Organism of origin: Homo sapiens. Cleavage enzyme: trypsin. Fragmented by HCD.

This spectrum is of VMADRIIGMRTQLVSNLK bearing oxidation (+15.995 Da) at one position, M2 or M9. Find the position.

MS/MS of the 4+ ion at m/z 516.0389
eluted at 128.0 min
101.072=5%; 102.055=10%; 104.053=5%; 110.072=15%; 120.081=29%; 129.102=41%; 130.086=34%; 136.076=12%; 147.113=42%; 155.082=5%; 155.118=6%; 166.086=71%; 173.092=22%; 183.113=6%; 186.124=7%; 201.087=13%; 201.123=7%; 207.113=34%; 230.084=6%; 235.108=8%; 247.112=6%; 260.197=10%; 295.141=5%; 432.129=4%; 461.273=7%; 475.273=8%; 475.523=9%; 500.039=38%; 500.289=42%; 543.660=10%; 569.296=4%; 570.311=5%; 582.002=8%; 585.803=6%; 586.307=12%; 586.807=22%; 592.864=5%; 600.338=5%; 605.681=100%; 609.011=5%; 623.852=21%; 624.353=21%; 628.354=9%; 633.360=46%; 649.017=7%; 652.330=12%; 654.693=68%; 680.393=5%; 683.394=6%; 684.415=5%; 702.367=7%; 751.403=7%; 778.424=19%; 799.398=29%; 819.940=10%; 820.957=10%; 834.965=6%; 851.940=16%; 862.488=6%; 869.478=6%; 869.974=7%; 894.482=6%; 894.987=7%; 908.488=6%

With the modification at M2, the peptide reads VM(ox)ADRIIGMRTQLVSNLK. Putting the modification on M2 matches y14^3+ at 543.660, y16^3+ at 605.681 and y11^2+ at 623.852; putting it on M9 does not.

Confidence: secure, 99%
Interpreted peaks:
- 101.072: imm. Q
- 104.053: imm. M
- 129.102: y1-18
- 130.086: y1-17
- 147.113: y1
- 183.113: b2-64
- 247.112: b2
- 260.197: y2
- 295.141: b5^2+
- 461.273: y4
- 500.039: precursor-64^4+
- 500.289: precursor-64^4+ isotope
- 543.660: y14^3+
- 582.002: y15^3+
- 605.681: y16^3+
- 623.852: y11^2+
- 624.353: y11^2+ isotope
- 654.693: y17^3+
- 680.393: y12^2+
- 702.367: b6
- 751.403: b13^2+